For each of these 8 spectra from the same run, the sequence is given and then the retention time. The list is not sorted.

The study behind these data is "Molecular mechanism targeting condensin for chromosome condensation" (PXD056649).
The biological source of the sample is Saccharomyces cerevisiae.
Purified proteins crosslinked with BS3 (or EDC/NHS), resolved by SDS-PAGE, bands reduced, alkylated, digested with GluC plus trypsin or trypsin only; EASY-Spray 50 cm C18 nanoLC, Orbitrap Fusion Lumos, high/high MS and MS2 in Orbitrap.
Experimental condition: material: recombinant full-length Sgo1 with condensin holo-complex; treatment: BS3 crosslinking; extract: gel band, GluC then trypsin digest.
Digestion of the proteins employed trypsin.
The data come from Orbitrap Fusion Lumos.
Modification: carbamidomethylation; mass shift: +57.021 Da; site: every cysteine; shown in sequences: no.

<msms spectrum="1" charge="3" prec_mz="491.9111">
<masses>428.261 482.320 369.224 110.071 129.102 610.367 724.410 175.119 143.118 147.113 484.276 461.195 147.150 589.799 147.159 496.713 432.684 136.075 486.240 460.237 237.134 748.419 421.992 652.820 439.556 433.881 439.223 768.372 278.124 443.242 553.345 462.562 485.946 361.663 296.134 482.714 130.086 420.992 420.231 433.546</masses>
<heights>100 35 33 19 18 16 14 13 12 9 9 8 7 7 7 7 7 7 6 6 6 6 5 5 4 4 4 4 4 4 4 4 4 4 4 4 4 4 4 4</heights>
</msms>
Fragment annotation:
ion	m/z
imm. H	110.071
y1	175.119
b3-H2O	278.124
b3	296.134
y3	369.224
b8 2+	432.684
y12 3+	439.223
y12 3+ M+1	439.556
b9 2+	461.195
p-NH3 3+	486.240
b10 2+	496.713
y5	553.345
y11 2+	589.799
y6	610.367
y7	724.410
Likeliest peptide: ASHTSEHNGAIPPR
P(correct): 99%
Runners-up: -
Recorded at 33.1 min

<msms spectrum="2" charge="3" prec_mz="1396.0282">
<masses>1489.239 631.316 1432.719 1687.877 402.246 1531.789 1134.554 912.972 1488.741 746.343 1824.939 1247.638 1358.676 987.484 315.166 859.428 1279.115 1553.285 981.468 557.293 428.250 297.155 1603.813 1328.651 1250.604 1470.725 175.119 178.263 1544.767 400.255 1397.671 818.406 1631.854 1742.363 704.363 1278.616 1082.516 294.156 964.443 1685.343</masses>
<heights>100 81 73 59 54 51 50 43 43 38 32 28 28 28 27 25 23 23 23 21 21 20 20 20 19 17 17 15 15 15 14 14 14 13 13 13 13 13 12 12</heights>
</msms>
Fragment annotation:
ion	m/z
y1	175.119
int. VHG	294.156
b3-H2O	297.155
b3	315.166
a4	400.255
y3	402.246
b4	428.250
b5	557.293
y5	631.316
b6	704.363
y6	746.343
b7	818.406
y7	859.428
y16 2+	912.972
b8-NH3	964.443
b8	981.468
y8	987.484
b9	1082.516
y9	1134.554
y10	1247.638
b22 2+	1278.616
b22 2+ M+1	1279.115
y24 2+	1358.676
b25-NH3 2+	1397.671
y12	1432.719
b12	1470.725
y26 2+	1488.741
y26 2+ M+1	1489.239
y13	1531.789
y15	1687.877
y16	1824.939
Likeliest peptide: VTNLEFNYTKPYPNFEASFVHGVVGQLFQIDNDNIR
P(correct): 99%
Runners-up: -
Recorded at 120.0 min

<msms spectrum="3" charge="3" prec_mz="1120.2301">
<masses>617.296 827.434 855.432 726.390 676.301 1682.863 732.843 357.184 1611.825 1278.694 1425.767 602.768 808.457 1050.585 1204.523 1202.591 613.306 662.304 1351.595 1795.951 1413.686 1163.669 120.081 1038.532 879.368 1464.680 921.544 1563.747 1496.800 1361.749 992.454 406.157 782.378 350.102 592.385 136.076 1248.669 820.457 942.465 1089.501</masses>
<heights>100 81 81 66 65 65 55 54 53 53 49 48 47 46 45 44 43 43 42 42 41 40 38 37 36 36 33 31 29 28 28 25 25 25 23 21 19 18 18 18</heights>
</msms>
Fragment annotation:
ion	m/z
imm. F	120.081
int. SM(ox)D	350.102
y5	592.385
b10 2+	602.768
b5	613.306
b11 2+	676.301
b6	726.390
b12 2+	732.843
b13 2+	782.378
y7	808.457
a7	827.434
b7	855.432
y8	921.544
b8	942.465
y9	1050.585
b9	1089.501
y10	1163.669
b10	1204.523
y11	1278.694
b11	1351.595
y12	1425.767
b12	1464.680
y13	1496.800
b13	1563.747
y14	1611.825
y15	1682.863
y16	1795.951
Likeliest peptide: NRNEVLESM(ox)DFLVLADAFDIELSEFGIKK
P(correct): 99%
Runners-up: -
Recorded at 131.4 min

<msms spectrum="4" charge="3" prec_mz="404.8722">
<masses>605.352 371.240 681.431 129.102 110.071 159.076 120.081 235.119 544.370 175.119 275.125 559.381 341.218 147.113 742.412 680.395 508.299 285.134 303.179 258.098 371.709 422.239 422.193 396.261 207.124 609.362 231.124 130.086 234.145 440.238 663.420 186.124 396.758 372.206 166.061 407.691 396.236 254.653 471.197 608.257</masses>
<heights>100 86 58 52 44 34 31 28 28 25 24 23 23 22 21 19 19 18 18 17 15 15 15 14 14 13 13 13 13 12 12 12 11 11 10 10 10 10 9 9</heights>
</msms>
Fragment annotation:
ion	m/z
imm. H	110.071
imm. F	120.081
a2	159.076
y1	175.119
y3 2+	186.124
int. HP-CO	207.124
int. HP	235.119
y4 2+	254.653
int. HH	275.125
int. FH	285.134
y5 2+	303.179
y3	371.240
y6 2+	371.709
int. FHH	422.193
y7 2+	440.238
b4	471.197
y4	508.299
y5	605.352
b5	608.257
y6	742.412
Likeliest peptide: DAFHHPHPVR
P(correct): 99%
Runners-up: -
Recorded at 35.1 min

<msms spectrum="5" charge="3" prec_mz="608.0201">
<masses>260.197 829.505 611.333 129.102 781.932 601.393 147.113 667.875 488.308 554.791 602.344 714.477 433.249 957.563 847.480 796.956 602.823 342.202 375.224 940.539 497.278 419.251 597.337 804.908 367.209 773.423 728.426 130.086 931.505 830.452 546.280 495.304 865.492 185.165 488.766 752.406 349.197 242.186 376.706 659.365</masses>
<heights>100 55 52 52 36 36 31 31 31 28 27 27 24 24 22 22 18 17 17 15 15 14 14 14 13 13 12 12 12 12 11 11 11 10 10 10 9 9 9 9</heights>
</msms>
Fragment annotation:
ion	m/z
y1-H2O	129.102
y1-NH3	130.086
y1	147.113
y2-H2O	242.186
y2	260.197
int. DLI	342.202
b3-H2O	349.197
b3	367.209
y3	375.224
b6 2+	376.706
b7 2+	433.249
y4	488.308
b8-NH3 2+	488.766
b4	495.304
b8 2+	497.278
b9-NH3 2+	546.280
b9 2+	554.791
y5	601.393
p-NH3 3+	602.344
b10-NH3 2+	602.823
b10 2+	611.333
b11-NH3 2+	659.365
b11 2+	667.875
y6	714.477
y12 2+	728.426
b6	752.406
b13-NH3 2+	773.423
b13 2+	781.932
y13 2+	796.956
y7	829.505
y14 2+	847.480
b7	865.492
y8-NH3	940.539
y8	957.563
Likeliest peptide: KTHKQELQDLILDLK
P(correct): 99%
Runners-up: -
Recorded at 76.0 min

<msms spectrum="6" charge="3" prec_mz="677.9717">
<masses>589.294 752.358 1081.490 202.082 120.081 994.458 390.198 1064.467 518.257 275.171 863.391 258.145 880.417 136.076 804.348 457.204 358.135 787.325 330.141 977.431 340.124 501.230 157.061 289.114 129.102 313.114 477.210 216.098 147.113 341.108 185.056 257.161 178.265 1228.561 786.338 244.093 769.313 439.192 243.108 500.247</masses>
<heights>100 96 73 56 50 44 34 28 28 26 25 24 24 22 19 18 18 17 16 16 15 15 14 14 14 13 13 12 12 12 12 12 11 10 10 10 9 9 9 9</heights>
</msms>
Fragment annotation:
ion	m/z
imm. F	120.081
y1-H2O	129.102
imm. Y	136.076
y1	147.113
b2-NH3	185.056
b2	202.082
int. TN	216.098
int. NQ	243.108
int. QD	244.093
y2-H2O	257.161
y2-NH3	258.145
y2	275.171
b3	289.114
int. TNN	330.141
b4-H2O	358.135
y3	390.198
b5-H2O	457.204
int. TNNF	477.210
y4-H2O	500.247
y4-NH3	501.230
y4	518.257
y5	589.294
y6	752.358
b8-H2O	786.338
b8-NH3	787.325
b8	804.348
y7-NH3	863.391
y7	880.417
y8-NH3	977.431
y8	994.458
y9-NH3	1064.467
y9	1081.490
y10	1228.561
Likeliest peptide: SNSSVTNNFSNQYAQDQK
P(correct): 99%
Runners-up: -
Recorded at 58.1 min

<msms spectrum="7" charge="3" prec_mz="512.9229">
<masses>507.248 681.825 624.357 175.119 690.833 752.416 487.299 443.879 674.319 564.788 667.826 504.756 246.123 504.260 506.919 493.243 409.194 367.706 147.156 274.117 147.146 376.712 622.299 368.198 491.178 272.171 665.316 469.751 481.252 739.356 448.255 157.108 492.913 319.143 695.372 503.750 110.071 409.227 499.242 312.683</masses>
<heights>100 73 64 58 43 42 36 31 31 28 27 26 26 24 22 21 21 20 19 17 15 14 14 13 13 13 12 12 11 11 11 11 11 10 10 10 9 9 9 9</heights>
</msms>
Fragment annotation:
ion	m/z
imm. H	110.071
y1-H2O	157.108
y1	175.119
b5 2+	319.143
b3	409.194
y3	409.227
p-H2O 3+	506.919
p-NH3 3+	507.248
y9 2+	564.788
y10 2+	622.299
b11 2+	681.825
y11 2+	690.833
y5-NH3	695.372
Likeliest peptide: RHDNNSTFRPHR
P(correct): 99%
Runners-up: -
Recorded at 29.6 min

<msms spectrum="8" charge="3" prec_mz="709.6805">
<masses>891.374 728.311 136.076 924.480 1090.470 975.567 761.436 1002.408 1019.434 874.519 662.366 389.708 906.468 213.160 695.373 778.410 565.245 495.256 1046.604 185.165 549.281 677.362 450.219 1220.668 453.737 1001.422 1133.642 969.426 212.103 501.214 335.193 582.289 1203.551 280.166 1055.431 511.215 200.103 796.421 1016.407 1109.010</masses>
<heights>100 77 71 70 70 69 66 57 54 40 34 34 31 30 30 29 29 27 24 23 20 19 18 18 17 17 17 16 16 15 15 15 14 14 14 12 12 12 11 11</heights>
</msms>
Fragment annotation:
ion	m/z
imm. Y	136.076
int. AQ	200.103
int. PN	212.103
y3	335.193
y4	450.219
b5	495.256
y8-H2O 2+	501.214
y5	565.245
b6	582.289
b7-H2O	677.362
b7	695.373
y6	728.311
b8-H2O	778.410
b8	796.421
y7	891.374
b9-H2O	906.468
b9	924.480
y8-H2O	1001.422
y8-NH3	1002.408
y8	1019.434
y9	1090.470
y10	1203.551
Likeliest peptide: SPNPVSLTQLAQYYDDSTK
P(correct): 99%
Runners-up: -
Recorded at 103.4 min